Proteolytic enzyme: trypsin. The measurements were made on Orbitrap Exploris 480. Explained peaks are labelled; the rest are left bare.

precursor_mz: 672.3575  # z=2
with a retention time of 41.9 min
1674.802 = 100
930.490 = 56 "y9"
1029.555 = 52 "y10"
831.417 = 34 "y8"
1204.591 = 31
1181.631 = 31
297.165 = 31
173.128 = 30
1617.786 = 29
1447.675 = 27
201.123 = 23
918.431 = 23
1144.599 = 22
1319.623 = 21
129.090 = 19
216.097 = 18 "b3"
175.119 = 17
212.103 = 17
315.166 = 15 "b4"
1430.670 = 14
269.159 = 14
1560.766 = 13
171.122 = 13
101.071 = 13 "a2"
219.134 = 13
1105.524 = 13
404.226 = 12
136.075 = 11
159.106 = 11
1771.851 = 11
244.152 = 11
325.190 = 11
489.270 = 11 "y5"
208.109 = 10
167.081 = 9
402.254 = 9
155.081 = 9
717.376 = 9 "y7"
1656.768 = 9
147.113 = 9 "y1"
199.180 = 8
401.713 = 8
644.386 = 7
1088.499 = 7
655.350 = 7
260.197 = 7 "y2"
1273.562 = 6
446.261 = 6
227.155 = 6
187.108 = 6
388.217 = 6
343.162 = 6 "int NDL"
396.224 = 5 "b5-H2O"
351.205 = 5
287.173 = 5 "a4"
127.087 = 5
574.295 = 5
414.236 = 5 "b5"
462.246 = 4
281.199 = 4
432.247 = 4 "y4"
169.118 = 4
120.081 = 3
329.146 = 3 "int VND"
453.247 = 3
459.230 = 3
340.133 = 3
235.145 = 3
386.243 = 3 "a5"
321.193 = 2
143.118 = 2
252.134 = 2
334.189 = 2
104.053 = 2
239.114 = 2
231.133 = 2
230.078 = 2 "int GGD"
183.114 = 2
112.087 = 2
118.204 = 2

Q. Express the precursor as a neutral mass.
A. Computed: 1342.700 Da. Method: (m/z − 1.00728) × 2.

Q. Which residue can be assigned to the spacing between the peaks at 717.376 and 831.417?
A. Gap: 114.041 | Match: asparagine (N) | Residue mass: 114.043

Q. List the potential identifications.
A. GASVVVNDLGGDIK [90%]
Apparently also in the isolation window: TVIIEQSWGSPK [z=2] - b2 at 201.123; y4 at 388.217; y5 at 574.295; y8 at 918.431; y10 at 1144.599